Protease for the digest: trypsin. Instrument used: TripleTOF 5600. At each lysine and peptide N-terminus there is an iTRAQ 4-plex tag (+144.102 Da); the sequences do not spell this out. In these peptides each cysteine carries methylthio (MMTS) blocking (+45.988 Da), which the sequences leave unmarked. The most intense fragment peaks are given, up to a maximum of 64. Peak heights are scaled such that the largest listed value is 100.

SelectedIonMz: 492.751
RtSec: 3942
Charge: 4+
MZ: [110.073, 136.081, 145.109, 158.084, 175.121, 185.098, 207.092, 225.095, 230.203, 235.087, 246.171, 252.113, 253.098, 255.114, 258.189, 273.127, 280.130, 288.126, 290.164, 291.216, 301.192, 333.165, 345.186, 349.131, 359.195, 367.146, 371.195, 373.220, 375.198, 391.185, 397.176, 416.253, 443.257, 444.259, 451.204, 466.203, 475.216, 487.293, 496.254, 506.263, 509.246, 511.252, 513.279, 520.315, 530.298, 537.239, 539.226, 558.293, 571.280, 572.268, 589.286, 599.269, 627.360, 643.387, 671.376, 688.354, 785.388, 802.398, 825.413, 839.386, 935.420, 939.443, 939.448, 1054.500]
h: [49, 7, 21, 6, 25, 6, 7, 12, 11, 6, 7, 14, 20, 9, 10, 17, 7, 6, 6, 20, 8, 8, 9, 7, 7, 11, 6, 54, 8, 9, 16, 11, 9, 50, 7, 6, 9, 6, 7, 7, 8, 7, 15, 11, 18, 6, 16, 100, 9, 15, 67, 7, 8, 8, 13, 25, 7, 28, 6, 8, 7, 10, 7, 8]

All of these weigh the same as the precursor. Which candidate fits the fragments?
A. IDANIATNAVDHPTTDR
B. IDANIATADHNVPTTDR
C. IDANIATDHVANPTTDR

It's B: IDANIATADHNVPTTDR. Ion types: b and y; matched: 7 for A, 11 for B and 7 for C.

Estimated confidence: 0.99
Annotation:
ion	m/z
y1 +R	175.121
y3 +TD	391.185
y5 +PT	589.286
y6 +V	688.354
y7 +N	802.398
y8 +H	939.448
y9 +D	1054.500
b1 +I	258.189
b2 +D	373.220
b3 +A	444.259
b4 +N	558.293
b5 +I	671.376
y4-NH3	475.216
y5-H2O	571.280
y5-NH3	572.268
y7-NH3	785.388
a3	416.253
a4	530.298
imm H	110.073